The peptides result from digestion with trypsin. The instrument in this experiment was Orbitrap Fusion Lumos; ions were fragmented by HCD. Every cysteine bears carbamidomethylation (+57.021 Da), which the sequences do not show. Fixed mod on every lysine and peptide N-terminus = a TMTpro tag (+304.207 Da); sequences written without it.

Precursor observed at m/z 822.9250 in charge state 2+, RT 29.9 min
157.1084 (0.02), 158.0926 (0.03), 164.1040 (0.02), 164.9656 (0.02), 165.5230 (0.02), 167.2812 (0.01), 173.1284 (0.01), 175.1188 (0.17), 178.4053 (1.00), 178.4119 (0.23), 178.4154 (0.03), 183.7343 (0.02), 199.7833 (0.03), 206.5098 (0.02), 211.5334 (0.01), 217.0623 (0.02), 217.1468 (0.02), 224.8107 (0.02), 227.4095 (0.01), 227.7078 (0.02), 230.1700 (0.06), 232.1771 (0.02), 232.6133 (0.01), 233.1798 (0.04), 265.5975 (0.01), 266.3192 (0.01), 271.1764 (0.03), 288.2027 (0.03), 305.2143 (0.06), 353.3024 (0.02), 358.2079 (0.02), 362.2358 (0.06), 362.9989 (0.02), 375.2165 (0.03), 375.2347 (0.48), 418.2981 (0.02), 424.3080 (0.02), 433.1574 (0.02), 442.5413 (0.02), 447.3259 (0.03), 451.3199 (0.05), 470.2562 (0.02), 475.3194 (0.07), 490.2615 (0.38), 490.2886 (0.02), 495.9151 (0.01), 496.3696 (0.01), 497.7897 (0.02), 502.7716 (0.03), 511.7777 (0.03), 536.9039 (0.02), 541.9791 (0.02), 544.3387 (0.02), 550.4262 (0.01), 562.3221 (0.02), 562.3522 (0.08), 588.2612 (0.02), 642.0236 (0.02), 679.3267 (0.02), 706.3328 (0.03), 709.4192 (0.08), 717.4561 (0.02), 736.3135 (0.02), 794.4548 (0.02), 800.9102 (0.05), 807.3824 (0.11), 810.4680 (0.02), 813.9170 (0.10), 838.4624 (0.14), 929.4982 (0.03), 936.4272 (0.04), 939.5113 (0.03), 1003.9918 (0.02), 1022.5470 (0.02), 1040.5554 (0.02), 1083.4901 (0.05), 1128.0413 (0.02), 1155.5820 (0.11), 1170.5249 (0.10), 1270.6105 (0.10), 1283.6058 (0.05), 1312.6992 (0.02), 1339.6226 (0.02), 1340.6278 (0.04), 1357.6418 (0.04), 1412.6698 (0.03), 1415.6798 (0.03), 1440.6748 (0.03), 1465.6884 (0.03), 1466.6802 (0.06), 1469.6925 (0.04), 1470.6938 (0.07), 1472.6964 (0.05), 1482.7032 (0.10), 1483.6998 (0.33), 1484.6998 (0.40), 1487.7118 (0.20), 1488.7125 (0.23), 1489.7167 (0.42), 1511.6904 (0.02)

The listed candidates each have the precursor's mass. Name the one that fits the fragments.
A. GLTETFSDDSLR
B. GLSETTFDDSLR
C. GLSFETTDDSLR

Answer: C (GLSFETTDDSLR).

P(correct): 0.99
Explained peaks: 175.1188 y(1), 288.2027 y(2), 375.2347 y(3), 490.2615 y(4), 706.3328 y(6), 807.3824 y(7), 936.4272 y(8), 1083.4901 y(9), 1170.5249 y(10), 1283.6058 y(11), 362.2358 b(1), 475.3194 b(2), 562.3522 b(3), 709.4192 b(4), 838.4624 b(5), 939.5113 b(6), 1040.5554 b(7), 1155.5820 b(8), 1270.6105 b(9), 1357.6418 b(10), 157.1084 y(1)-H2O, 158.0926 y(1)-NH3, 271.1764 y(2)-NH3, 358.2079 y(3)-NH3, 588.2612 y(5)-NH3, 544.3387 b(3)-H2O, 1022.5470 b(7)-H2O, 1339.6226 b(10)-H2O, 447.3259 a(2), 810.4680 a(5), 813.9170 prec-H2O^2+, 433.1574 TTDD internal, 305.2143 cleaved tag